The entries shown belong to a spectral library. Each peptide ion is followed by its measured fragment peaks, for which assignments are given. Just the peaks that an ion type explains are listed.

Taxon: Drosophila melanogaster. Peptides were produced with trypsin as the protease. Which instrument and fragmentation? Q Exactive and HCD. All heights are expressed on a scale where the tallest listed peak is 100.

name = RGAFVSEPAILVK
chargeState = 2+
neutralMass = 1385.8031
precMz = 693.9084
peak_mz,height,Ion
102.055,61,immonium E
120.081,28,immonium F
129.102,63,y1-H2O
130.086,38,y1-NH3
147.113,76,y1
246.181,45,y2
282.180,11,internal PAI
359.264,23,y3
422.718,27,b8^2
458.237,18,b9^2
514.779,9,b10^2
747.377,62,b7
887.477,15,a9
915.467,100,b9
1000.556,34,a10
1028.550,70,b10
1113.640,29,a11
1141.636,38,b11
1212.710,17,a12
1240.713,14,b12
END
Match confidence: 99%

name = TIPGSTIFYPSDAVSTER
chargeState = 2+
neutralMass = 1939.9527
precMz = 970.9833
peak_mz,height,Ion
120.079,4,immonium F
136.073,7,immonium Y
175.119,10,y1
183.149,6,internal IP-CO
187.144,26,a2
197.128,7,b2-H2O
211.143,4,internal IP
215.139,9,b2
224.102,8,internal PGS-H2O
242.113,17,internal PGS
343.161,21,internal PGST
362.209,3,internal TIF
428.250,16,a5
438.234,18,b5-H2O
456.246,12,b5
492.241,6,y4
539.282,3,b6-H2O
591.313,3,y5
603.312,8,internal PGSTIF
662.345,21,y6
863.916,11,y16^2
864.413,14,y8
943.448,3,y9-H2O
944.438,4,y9-NH3
961.456,100,y9
1124.520,47,y10
1271.588,59,y11
1384.675,12,y12
1485.725,5,y13
1629.776,3,y15
1726.833,6,y16
END
Match confidence: 99%

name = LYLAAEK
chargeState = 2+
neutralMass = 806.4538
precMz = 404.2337
peak_mz,height,Ion
102.055,4,immonium E
115.087,3,internal AA-CO
129.102,43,y1-H2O
130.086,7,y1-NH3
136.075,100,immonium Y
143.081,2,internal AA
147.112,13,y1
157.133,4,internal LA-CO
185.128,9,internal LA
201.087,3,internal AE
249.159,42,a2
256.165,6,internal LAA
258.144,10,y2-H2O
272.123,3,internal AAE
276.154,9,y2
277.154,13,b2
347.192,14,y3
385.206,3,internal LAAE
400.220,3,y4-H2O
418.228,15,y4
531.315,24,y5
694.375,11,y6
END
Match confidence: 99%

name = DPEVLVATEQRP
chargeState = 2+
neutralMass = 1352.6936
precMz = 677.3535
peak_mz,height,Ion
101.071,4,immonium Q
102.055,20,immonium E
185.091,19,a2
185.164,4,internal VL-CO
195.075,7,b2-H2O
199.107,5,internal PE-CO
201.122,4,internal EV-CO
213.086,30,b2
213.159,4,internal VL
227.102,16,internal PE
229.117,6,internal EV
272.171,5,y2
314.132,6,a3
324.118,13,b3-H2O
326.170,13,internal PEV
342.128,100,b3
383.202,3,y3-NH3
400.228,20,y3
413.202,13,a4
423.187,4,b4-H2O
439.255,4,internal PEVL
441.196,39,b4
526.285,4,a5
529.271,7,y4
554.280,21,b5
630.318,21,y5
653.348,5,b6
683.344,3,y6-H2O
701.355,54,y6
800.423,59,y7
913.507,68,y8
1012.575,18,y9
END
Match confidence: 99%

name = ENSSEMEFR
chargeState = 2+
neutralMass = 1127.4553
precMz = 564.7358
peak_mz,height,Ion
102.055,46,a1
104.053,12,immonium M
112.087,15,immonium R-NH3
120.081,31,immonium F
158.092,22,y1-NH3
175.118,100,y1
216.097,22,a2
226.081,51,b2-H2O
244.092,26,b2
305.161,14,y2-NH3
322.186,75,y2
451.229,34,y3
582.269,74,y4
693.306,23,y5-H2O
711.312,51,y5
798.340,46,y6
885.375,54,y7
END
Match confidence: 99%

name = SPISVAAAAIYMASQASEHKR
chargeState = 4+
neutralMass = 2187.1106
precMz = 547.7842
peak_mz,height,Ion
101.071,13,immonium Q
102.055,13,immonium E
104.053,23,immonium M
110.072,50,immonium H
115.087,10,internal AA-CO
136.076,100,immonium Y
143.081,8,internal AA
159.076,8,internal AS
173.129,10,internal IS-CO
175.090,9,internal MA-CO
175.119,33,y1
183.149,13,internal PI-CO
201.123,9,internal IS
203.085,7,internal MA
211.144,8,internal PI
216.097,10,internal SQ
267.116,46,internal YM-CO
280.164,8,b3-H2O
295.110,16,internal YM
298.177,8,b3
303.214,8,y2
419.714,8,y7-NH3^2
440.272,11,y3
466.263,10,b5-H2O
471.738,23,y8^2
498.254,8,y9-H2O^2
507.260,48,y9^2
555.310,12,b6
572.779,44,y10^2
608.335,9,b7-H2O
626.351,15,b7
654.310,46,y11^2
656.348,27,y5
679.372,9,b8-H2O
697.395,15,b8
727.385,26,y6
750.407,12,b9-H2O
768.417,12,b9
855.439,14,y7
942.474,26,y8
1013.506,31,y9
END
Match confidence: 99%